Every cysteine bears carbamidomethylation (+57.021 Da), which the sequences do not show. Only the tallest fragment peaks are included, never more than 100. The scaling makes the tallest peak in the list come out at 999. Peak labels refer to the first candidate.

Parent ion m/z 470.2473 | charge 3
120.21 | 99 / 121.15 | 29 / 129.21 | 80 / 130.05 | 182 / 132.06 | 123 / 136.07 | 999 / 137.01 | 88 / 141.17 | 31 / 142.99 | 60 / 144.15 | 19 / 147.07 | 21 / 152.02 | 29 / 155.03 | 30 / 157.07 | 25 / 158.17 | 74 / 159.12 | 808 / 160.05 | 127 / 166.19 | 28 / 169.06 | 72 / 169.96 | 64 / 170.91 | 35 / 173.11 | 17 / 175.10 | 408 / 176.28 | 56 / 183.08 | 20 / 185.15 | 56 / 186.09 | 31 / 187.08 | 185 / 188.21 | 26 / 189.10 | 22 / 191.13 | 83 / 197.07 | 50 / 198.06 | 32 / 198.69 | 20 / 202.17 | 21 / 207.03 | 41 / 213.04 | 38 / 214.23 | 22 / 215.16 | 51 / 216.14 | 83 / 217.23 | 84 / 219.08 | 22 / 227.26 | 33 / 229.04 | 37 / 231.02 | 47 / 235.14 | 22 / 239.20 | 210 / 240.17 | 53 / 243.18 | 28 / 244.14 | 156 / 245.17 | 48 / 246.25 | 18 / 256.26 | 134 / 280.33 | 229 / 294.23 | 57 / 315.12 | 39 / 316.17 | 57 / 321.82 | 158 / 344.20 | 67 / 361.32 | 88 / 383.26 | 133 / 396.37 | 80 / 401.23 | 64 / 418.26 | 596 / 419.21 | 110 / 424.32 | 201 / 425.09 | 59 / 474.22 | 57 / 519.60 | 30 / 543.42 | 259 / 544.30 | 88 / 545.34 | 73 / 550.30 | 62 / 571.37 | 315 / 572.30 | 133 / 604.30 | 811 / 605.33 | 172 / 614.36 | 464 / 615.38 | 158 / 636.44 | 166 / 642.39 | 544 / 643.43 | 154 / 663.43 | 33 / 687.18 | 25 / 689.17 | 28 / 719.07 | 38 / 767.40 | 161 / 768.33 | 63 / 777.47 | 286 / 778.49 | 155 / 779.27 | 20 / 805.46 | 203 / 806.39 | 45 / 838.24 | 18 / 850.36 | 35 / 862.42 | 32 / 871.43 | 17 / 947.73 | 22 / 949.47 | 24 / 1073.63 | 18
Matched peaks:
175.10 → y1 +R
361.32 → y2 +W
418.26 → y3 +G
604.30 → y4 +W
767.40 → y5 +Y
256.26 → b2 +VR
424.32 → b4 +PA
571.37 → b5 +F
642.39 → b6 +A
321.82 → b6++
805.46 → b7 +Y
344.20 → y2-NH3
401.23 → y3-NH3
239.20 → b2-NH3
120.21 → immonium F
136.07 → immonium Y
159.12 → immonium W
419.21 → y3 isotope
572.30 → b5 isotope
605.33 → y4 isotope
643.43 → b6 isotope
768.33 → y5 isotope
806.39 → b7 isotope
Peptide call: VRPAFAYWGWR, probability 0.99
Formula: C70H93N19O13
Calculated mass: 1407.7200 Da
Backbone bonds with an ion: 8 of 10
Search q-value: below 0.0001
Residues the ladder does not order: V1-R2, P3-A4

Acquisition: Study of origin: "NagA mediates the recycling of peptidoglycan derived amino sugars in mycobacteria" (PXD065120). The sample material stems from Mycolicibacterium smegmatis. Recorded for this sample: material: whole cells; medium: Middlebrook 7H9; time: mid-exponential phase (OD600 0.8); genotype: wild type. For digestion, trypsin was used. Measurements were performed with Orbitrap Fusion as the instrument. Fragments were measured at unit resolution, so match them within 0.5 m/z.